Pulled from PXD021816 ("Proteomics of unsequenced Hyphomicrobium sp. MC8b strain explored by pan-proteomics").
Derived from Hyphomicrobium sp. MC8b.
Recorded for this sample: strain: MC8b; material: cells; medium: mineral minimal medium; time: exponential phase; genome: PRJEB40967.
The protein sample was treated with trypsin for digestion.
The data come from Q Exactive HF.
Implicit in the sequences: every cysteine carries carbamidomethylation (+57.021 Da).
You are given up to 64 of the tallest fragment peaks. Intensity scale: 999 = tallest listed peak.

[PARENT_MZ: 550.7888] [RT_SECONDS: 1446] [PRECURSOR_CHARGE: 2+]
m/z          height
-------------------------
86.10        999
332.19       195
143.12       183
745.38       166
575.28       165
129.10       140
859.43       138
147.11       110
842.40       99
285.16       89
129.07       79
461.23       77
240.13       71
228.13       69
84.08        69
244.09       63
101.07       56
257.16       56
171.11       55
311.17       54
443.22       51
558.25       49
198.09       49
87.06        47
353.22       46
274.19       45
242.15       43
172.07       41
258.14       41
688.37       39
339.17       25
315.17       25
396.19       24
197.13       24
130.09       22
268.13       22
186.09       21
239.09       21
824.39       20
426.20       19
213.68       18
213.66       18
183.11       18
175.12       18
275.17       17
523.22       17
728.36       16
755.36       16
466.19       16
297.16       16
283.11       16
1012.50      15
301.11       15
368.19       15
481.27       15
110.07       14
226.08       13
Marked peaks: 84.08 -> imm K-NH3, 86.10 -> imm L/I, 87.06 -> imm N, 101.07 -> a2, 129.07 -> b2, 129.10 -> y1-H2O, 130.09 -> y1-NH3, 143.12 -> int. GL-CO, 147.11 -> y1, 171.11 -> int. GL, 172.07 -> int. NG, 186.09 -> int. GQ, 226.08 -> int. NE-H2O, 228.13 -> int. LN, 242.15 -> b3, 244.09 -> int. NE, 257.16 -> y2-H2O, 258.14 -> y2-NH3, 275.17 -> y2, 283.11 -> int. NEG-H2O, 285.16 -> int. GLN, 301.11 -> int. NEG, 315.17 -> y3-NH3, 332.19 -> y3, 339.17 -> b4-NH3, 396.19 -> b5-NH3, 443.22 -> y4-H2O, 461.23 -> y4, 558.25 -> y5-NH3, 575.28 -> y5, 728.36 -> y7-NH3, 745.38 -> y7, 842.40 -> y8-NH3, 859.43 -> y8, 1012.50 -> y10-NH3
Top hit: AGLNGLNEGQK
P(correct): 99%
Chemical formula: C45H77N15O17 | Theoretical neutral mass: 1099.5622 Da | Mass error: +0.8 ppm | Matched intensity: 85% | Bond coverage: 8 of 10 | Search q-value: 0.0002 | Precursor neutral mass: 1099.563 Da | Residues the ladder does not order: A1-G2, G5-L6